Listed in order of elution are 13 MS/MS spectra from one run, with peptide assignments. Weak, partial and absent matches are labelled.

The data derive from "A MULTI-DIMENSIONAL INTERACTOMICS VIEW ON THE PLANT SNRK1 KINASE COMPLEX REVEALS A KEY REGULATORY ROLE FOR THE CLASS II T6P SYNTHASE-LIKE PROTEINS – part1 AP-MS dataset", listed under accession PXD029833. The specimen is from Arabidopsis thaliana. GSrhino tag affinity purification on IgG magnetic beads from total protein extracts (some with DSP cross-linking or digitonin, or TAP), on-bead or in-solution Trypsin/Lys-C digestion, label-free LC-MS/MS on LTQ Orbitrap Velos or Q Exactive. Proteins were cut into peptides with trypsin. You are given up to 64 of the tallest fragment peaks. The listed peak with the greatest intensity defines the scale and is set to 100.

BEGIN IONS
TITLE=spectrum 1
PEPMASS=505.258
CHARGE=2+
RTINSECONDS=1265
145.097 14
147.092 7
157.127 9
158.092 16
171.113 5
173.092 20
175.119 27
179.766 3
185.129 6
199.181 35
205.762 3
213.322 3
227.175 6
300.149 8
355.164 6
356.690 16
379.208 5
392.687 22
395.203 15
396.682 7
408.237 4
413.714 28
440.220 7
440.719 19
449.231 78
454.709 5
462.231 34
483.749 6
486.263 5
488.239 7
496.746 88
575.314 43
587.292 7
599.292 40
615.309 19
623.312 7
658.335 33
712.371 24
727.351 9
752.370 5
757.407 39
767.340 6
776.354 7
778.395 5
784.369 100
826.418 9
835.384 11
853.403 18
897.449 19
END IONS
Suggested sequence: RTEVEYGR, 0.98
Ion assignments:
  158.092 y1-NH3
  175.119 y1
  395.203 y3
  486.263 b4
  496.746 prec-NH3(2+)
  615.309 b5
  623.312 y5
  835.384 b7
  853.403 y7

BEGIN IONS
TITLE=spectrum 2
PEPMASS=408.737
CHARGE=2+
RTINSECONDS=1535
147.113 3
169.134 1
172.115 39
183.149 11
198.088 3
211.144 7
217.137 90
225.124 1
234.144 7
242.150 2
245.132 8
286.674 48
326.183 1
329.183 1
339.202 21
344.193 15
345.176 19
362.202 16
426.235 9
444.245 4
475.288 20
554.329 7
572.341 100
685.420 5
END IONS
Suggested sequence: MLPLQSK, 0.99
Ion assignments:
  147.113 y1
  183.149 internal-LP-CO
  211.144 internal-LP
  217.137 a2
  234.144 y2
  242.150 internal-LQ
  245.132 b2
  286.674 y5(2+)
  329.183 internal-LQS
  339.202 internal-PLQ
  344.193 y3-H2O
  345.176 y3-NH3
  362.202 y3
  426.235 internal-PLQS
  475.288 y4
  554.329 y5-H2O
  572.341 y5
  685.420 y6

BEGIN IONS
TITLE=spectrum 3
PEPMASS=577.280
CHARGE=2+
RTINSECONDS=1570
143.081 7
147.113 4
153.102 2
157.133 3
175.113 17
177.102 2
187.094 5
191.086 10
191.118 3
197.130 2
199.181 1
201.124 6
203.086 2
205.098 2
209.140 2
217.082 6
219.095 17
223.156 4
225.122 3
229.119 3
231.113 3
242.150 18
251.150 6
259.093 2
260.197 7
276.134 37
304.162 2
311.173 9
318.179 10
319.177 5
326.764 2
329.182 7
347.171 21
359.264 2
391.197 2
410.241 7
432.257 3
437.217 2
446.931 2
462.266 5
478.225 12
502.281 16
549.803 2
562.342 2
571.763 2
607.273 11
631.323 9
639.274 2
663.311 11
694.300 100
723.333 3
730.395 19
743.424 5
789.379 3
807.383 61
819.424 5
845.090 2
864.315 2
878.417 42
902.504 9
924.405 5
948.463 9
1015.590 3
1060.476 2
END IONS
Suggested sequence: AGFAISESSER, 0.99
Ion assignments:
  177.102 internal-GF-CO
  201.124 internal-IS
  205.098 internal-GF
  217.082 internal-SE
  276.134 b3
  304.162 y2
  319.177 a4
  347.171 b4
  391.197 y3
  478.225 y4
  607.273 y5
  694.300 y6
  789.379 y7-H2O
  807.383 y7
  878.417 y8

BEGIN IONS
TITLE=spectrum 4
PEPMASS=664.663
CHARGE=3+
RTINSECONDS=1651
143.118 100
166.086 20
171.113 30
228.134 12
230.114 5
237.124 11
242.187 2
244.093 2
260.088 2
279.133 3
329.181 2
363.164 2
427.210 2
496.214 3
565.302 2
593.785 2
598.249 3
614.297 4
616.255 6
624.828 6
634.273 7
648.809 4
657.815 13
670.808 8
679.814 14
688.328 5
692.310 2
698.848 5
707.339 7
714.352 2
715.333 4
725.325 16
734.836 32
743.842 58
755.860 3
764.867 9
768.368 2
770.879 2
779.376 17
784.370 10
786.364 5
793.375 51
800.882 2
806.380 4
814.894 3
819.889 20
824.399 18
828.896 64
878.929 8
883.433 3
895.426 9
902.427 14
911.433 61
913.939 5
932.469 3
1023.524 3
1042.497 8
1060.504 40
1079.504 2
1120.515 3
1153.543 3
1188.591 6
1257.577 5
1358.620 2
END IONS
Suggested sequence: GLGDSSSSLKPSSSHTQVAF, 0.90
Protein: Probable alpha,alpha-trehalose-phosphate synthase [UDP-forming] 8 (TPS8, Q0WUI9) | Location: 833-852
Ion assignments:
  143.118 a2
  166.086 y1
  171.113 b2
  228.134 b3
  230.114 internal-TQ
  237.124 y2
  242.187 internal-LK
  260.088 internal-GDS
  329.181 internal-TQV
  496.214 internal-PSSSH
  565.302 y5
  593.785 b13-NH3(2+)
  755.860 b16-H2O(2+)
  764.867 b16(2+)
  786.364 b9-H2O
  819.889 b17-H2O(2+)
  828.896 b17(2+)
  902.427 y18-H2O(2+)
  911.433 y18(2+)
  913.939 b19(2+)
  932.469 b10
  1042.497 y10-H2O
  1060.504 y10
  1188.591 y11

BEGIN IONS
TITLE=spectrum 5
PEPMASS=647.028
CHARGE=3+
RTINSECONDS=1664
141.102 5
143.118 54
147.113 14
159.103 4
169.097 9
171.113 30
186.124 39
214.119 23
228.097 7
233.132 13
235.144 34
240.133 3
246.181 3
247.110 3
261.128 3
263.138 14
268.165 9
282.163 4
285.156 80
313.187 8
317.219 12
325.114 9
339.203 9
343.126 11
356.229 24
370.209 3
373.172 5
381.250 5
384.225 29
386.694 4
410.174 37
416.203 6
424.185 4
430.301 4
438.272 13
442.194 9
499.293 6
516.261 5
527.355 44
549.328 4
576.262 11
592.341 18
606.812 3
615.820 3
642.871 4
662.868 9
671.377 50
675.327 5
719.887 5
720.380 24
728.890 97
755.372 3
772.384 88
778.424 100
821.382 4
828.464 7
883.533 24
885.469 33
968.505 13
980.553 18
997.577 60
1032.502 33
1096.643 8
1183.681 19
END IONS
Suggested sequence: GINVVN[+0.9840]GTSVNNGGKPLGIK, 0.99
Ion assignments:
  143.118 a2
  147.113 y1
  171.113 b2
  186.124 internal-GK
  214.119 internal-NV
  268.165 internal-PLG
  285.156 b3
  313.187 internal-NVV
  317.219 y3
  356.229 a4
  373.172 internal-VN[+0.9840]GT
  381.250 internal-PLGI
  384.225 b4
  430.301 y4
  499.293 y10(2+)
  527.355 y5
  592.341 y12(2+)
  642.871 y13(2+)
  662.868 y14-NH3(2+)
  671.377 y14(2+)
  719.887 y15-H2O(2+)
  720.380 y15-NH3(2+)
  728.890 y15(2+)
  778.424 y16(2+)
  883.533 y9
  980.553 y10-NH3
  997.577 y10
  1096.643 y11
  1183.681 y12

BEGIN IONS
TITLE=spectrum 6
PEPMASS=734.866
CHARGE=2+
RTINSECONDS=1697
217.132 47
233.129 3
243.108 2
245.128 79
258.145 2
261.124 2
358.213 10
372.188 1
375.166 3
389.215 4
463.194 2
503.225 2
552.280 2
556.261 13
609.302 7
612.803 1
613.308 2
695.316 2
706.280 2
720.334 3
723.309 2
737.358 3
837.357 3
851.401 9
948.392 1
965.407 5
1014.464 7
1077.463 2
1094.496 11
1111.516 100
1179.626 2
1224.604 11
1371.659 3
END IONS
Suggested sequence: PFIPYNQGYNQK, 0.99
Ion assignments:
  217.132 a2
  233.129 internal-PY-CO
  243.108 internal-NQ
  245.128 b2
  258.145 y2-NH3
  261.124 internal-PY
  358.213 b3
  372.188 y3-NH3
  375.166 internal-PYN
  389.215 y3
  463.194 internal-YNQG
  503.225 internal-PYNQ
  552.280 y4
  556.261 y9(2+)
  609.302 y5
  612.803 y10(2+)
  720.334 y6-NH3
  723.309 internal-PYNQGY
  737.358 y6
  851.401 y7
  1014.464 y8
  1094.496 y9-NH3
  1111.516 y9
  1224.604 y10
  1371.659 y11

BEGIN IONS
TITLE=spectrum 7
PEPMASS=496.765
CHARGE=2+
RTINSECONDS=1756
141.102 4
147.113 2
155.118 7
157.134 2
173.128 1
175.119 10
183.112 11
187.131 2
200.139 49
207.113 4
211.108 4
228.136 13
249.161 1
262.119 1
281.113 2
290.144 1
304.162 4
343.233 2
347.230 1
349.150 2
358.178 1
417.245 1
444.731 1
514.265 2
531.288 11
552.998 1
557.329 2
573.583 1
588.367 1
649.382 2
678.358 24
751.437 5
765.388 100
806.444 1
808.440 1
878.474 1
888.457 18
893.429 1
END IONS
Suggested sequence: NLSFNIER, 0.99
Ion assignments:
  175.119 y1
  200.139 a2
  211.108 b2-NH3
  228.136 b2
  262.119 internal-FN
  304.162 y2
  349.150 internal-SFN
  417.245 y3
  514.265 y4-NH3
  531.288 y4
  678.358 y5
  765.388 y6
  878.474 y7

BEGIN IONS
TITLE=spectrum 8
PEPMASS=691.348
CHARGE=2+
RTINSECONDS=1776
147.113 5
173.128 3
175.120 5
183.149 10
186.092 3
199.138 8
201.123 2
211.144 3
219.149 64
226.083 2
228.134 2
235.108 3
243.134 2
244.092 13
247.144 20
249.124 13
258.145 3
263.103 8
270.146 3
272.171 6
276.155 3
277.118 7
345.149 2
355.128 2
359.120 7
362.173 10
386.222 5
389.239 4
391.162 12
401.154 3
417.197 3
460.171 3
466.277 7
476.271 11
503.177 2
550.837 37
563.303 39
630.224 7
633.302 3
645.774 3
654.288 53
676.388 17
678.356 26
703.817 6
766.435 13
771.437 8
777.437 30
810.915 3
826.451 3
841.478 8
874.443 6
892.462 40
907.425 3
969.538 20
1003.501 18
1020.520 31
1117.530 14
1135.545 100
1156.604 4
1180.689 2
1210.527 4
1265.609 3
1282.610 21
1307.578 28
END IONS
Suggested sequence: VFDQDTISSLEK, 0.99
Protein: SUPPRESSOR-OF-WHITE-APRICOT/SURP RNA-binding domain containing protein 1 (SWAP1, O49570) | Location: 391-402
Ion assignments:
  147.113 y1
  173.128 internal-IS-CO
  201.123 internal-IS
  219.149 a2
  235.108 internal-FD-CO
  243.134 internal-LE
  244.092 internal-DQ
  247.144 b2
  258.145 y2-H2O
  263.103 internal-FD
  276.155 y2
  359.120 internal-DQD
  362.173 b3
  389.239 y3
  391.162 internal-FDQ
  417.197 internal-DTIS
  476.271 y4
  563.303 y5
  633.302 y11-NH3(2+)
  676.388 y6
  777.437 y7
  892.462 y8
  1003.501 y9-NH3
  1020.520 y9
  1117.530 y10-H2O
  1135.545 y10
  1282.610 y11

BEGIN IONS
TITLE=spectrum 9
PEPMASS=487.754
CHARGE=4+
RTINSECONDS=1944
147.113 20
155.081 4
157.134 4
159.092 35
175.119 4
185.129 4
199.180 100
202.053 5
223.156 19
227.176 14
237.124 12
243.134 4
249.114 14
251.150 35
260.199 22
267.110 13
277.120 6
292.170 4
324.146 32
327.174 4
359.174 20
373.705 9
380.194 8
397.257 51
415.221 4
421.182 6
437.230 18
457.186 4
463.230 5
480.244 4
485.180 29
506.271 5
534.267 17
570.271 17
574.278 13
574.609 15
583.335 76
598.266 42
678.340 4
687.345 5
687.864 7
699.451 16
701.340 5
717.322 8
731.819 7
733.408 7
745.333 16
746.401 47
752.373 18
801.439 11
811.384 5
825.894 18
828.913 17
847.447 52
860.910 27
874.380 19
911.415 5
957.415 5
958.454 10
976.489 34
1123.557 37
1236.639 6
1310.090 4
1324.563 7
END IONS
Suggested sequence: LIAM[+15.9949]EHLFETYWHLK isolated at M+1, 0.99
Ion assignments:
  147.113 y1
  157.134 internal-IA-CO
  159.092 immonium W
  185.129 internal-IA
  199.180 a2
  223.156 internal-HL-CO
  227.176 b2
  251.150 internal-HL
  260.199 y2
  267.110 internal-EH
  277.120 internal-FE
  292.170 y4(2+)
  324.146 internal-WH
  373.705 y5(2+)
  380.194 internal-EHL
  397.257 y3
  415.221 y6-H2O(2+)
  437.230 internal-WHL
  485.180 internal-AM[+15.9949]EH
  574.278 y13(3+)
  574.609 y13(3+) iso1
  583.335 y4
  678.340 y10-H2O(2+)
  687.345 y10(2+)
  746.401 y5
  828.913 y13-CH4SO(2+)
  847.447 y6
  860.910 y13(2+)
  976.489 y7
  1123.557 y8
  1236.639 y9

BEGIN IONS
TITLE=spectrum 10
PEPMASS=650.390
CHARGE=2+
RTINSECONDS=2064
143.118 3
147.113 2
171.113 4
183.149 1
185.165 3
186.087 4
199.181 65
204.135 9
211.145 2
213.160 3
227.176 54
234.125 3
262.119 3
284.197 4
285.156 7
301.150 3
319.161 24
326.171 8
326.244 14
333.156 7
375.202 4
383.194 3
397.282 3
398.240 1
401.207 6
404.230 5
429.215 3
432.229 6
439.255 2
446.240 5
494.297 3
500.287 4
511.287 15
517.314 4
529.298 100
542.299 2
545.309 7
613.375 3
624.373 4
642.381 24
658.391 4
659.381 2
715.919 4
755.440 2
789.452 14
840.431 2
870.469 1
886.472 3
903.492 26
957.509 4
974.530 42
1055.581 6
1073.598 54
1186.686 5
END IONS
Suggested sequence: IIVANFLPLN[+0.9840]GK, 0.98
Ion assignments:
  143.118 internal-VA-CO
  147.113 y1
  171.113 internal-VA
  183.149 internal-LP-CO
  185.165 internal-IV-CO
  186.087 internal-AN
  199.181 a2
  204.135 y2
  211.145 internal-LP
  213.160 internal-IV
  227.176 b2
  234.125 internal-NF-CO
  262.119 internal-NF
  284.197 internal-IVA
  285.156 internal-VAN
  301.150 y3-H2O
  319.161 y3
  326.171 internal-PLN[+0.9840]
  326.244 b3
  333.156 internal-ANF
  375.202 internal-NFL
  383.194 internal-PLN[+0.9840]G
  397.282 b4
  398.240 internal-IVAN
  439.255 internal-LPLN[+0.9840]
  446.240 internal-ANFL
  494.297 b5-NH3
  529.298 y5
  642.381 y6
  658.391 b6
  789.452 y7
  886.472 y8-NH3
  903.492 y8
  957.509 y9-NH3
  974.530 y9
  1073.598 y10
  1186.686 y11

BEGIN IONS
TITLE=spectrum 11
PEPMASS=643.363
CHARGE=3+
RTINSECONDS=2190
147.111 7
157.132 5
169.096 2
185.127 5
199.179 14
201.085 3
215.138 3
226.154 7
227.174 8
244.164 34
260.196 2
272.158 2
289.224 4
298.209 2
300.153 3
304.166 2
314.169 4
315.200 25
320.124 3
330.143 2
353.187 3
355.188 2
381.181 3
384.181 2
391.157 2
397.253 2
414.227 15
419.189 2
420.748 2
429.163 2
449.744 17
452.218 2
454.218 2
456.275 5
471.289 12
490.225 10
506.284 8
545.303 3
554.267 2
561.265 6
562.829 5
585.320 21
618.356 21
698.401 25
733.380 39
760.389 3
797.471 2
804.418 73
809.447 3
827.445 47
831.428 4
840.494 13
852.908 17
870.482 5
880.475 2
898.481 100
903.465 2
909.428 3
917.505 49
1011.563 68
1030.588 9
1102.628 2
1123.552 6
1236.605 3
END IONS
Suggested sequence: K[+14.0157]ELAELEALLADFGVAPK, 0.55; alternatively KE[+14.0157]LAELEALLADFGVAPK, 0.30
These differ only in where the modification sits.
Ion assignments under the best match:
  147.111 y1
  157.132 internal-LA-CO
  169.096 internal-AP
  185.127 internal-LA
  199.179 internal-LL-CO
  201.085 internal-AE
  226.154 y2-H2O
  227.174 internal-LL
  244.164 y2
  272.158 b2
  298.209 internal-ALL
  300.153 internal-LAD
  304.166 internal-FGV
  314.169 internal-ELA
  315.200 y3
  320.124 internal-DFG
  391.157 internal-ADFG
  414.227 b7(2+)
  419.189 internal-DFGV
  449.744 b8(2+)
  456.275 b4
  471.289 y5
  506.284 b9(2+)
  562.829 b10(2+)
  585.320 b5
  618.356 y6
  698.401 b6
  733.380 y7
  804.418 y8
  827.445 b7
  870.482 a8
  880.475 b8-H2O
  898.481 b8
  917.505 y9
  1011.563 b9
  1030.588 y10

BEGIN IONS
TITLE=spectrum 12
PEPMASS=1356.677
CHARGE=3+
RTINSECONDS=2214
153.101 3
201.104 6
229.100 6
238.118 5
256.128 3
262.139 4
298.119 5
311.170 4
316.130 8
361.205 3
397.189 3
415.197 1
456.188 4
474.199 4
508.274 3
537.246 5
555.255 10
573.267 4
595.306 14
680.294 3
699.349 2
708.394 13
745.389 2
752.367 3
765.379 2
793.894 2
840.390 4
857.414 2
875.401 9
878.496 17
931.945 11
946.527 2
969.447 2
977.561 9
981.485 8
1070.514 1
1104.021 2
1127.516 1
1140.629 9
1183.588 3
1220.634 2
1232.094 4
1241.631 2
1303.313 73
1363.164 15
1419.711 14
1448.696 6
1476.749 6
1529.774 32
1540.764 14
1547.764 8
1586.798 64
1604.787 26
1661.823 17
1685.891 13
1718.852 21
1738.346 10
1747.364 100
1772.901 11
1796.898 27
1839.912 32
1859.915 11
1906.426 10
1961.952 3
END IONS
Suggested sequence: GTPMSVGNLEELIDENHAIVSSSVGPEYYVGILSFVDK isolated at M+2, 0.99
Ion assignments:
  201.104 internal-PM-CO
  229.100 internal-PM
  238.118 b3-H2O
  256.128 b3
  262.139 y2
  298.119 internal-PMS-H2O
  316.130 internal-PMS
  361.205 y3
  415.197 internal-PMSV
  456.188 b5-H2O
  474.199 b5
  508.274 y4
  555.255 b6-H2O
  573.267 b6
  595.306 y5
  708.394 y6
  840.390 b9-NH3
  857.414 b9
  878.496 y8
  977.561 y9
  1104.021 b21(2+)
  1140.629 y10
  1232.094 b24-NH3(2+)
  1303.313 y36(3+)
  1363.164 y25(2+)
  1419.711 y26(2+)
  1529.774 y13
  1540.764 y28(2+)
  1586.798 y14
  1661.823 y30(2+)
  1718.852 y31(2+)
  1738.346 y32-H2O(2+)
  1747.364 y32(2+)
  1772.901 y16
  1796.898 y33(2+)
  1859.915 y17

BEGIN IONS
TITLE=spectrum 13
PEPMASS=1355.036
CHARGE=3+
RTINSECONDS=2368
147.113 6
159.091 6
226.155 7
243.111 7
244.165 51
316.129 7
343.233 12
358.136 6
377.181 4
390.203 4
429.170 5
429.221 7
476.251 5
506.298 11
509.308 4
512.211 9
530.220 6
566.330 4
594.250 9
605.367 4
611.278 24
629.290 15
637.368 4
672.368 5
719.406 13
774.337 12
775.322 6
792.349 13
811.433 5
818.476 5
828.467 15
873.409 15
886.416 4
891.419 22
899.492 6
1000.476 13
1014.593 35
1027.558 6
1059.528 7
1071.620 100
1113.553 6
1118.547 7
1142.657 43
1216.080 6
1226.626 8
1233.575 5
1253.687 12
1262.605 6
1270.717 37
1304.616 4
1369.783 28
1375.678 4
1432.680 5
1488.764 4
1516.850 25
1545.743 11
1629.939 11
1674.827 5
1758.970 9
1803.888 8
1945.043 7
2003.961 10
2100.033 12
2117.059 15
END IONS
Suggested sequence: NQDATVYVGGLDAQLSEELLWELFVQAGPVVNVYVPK isolated at M+2, 0.99
Ion assignments:
  147.113 y1
  159.091 immonium W
  226.155 y2-H2O
  243.111 b2
  244.165 y2
  316.129 internal-WE
  343.233 y3
  358.136 b3
  377.181 internal-NVY
  390.203 internal-ELF
  429.170 b4
  476.251 internal-VNVY
  506.298 y4
  509.308 internal-PVVNV
  512.211 b5-H2O
  530.220 b5
  605.367 y5
  611.278 b6-H2O
  629.290 b6
  672.368 internal-PVVNVY
  719.406 y6
  774.337 b7-H2O
  775.322 b7-NH3
  792.349 b7
  818.476 y7
  873.409 b8-H2O
  891.419 b8
  1014.593 y9
  1071.620 y10
  1118.547 b11
  1142.657 y11
  1233.575 b12
  1253.687 y12-NH3
  1270.717 y12
  1304.616 b13
  1369.783 y13
  1432.680 b14
  1516.850 y14
  1545.743 b15
  1629.939 y15
  1758.970 y16
  1945.043 y17
  2003.961 b19
  2100.033 b20-NH3
  2117.059 b20